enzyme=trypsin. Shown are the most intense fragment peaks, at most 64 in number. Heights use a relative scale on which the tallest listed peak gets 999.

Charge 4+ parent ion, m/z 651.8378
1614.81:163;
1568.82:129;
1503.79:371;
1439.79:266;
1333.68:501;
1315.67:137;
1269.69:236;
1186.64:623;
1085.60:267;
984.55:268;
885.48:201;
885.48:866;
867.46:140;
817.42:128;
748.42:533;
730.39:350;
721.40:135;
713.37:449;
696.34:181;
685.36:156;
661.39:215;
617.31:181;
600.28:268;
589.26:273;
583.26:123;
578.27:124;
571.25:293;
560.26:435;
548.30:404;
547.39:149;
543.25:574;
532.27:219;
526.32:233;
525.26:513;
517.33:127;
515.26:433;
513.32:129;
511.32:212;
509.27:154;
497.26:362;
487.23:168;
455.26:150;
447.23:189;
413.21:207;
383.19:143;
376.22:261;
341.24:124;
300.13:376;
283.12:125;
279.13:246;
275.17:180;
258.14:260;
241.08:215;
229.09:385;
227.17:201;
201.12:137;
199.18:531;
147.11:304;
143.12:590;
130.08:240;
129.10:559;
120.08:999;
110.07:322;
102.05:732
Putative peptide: IINNAFGIEEGLM[Oxidation]TTVHSITATQK, probability 0.99
Modified residues: oxidation on M13 | Chemical formula: C113H186N30O38S | Theoretical neutral mass: 2603.3265 Da | Share of listed intensity explained: 51% | Backbone bonds with an ion: 15 of 23
Ions assigned: {"immonium F": 120.08, "y8+": 885.48, "immonium E": 102.05, "y11+": 1186.64, "y7+": 748.42, "y12+": 1333.68, "b7-NH3+": 713.37, "y5+": 548.30, "internal NN": 229.09, "y14+": 1503.79, "b7+": 730.39, "immonium H": 110.07, "y1+": 147.11, "y9+": 984.55, "y10+": 1085.60, "y14-CH4SO+": 1439.79, "y3+": 376.22, "y12-CH4SO+": 1269.69, "y6+": 661.39, "internal INNA": 413.21, "b2+": 227.17, "y2+": 275.17, "y15-H2O+": 1614.81, "b5-NH3+": 509.27, "b4+": 455.26, "y8-H2O+": 867.46, "y12-H2O+": 1315.67}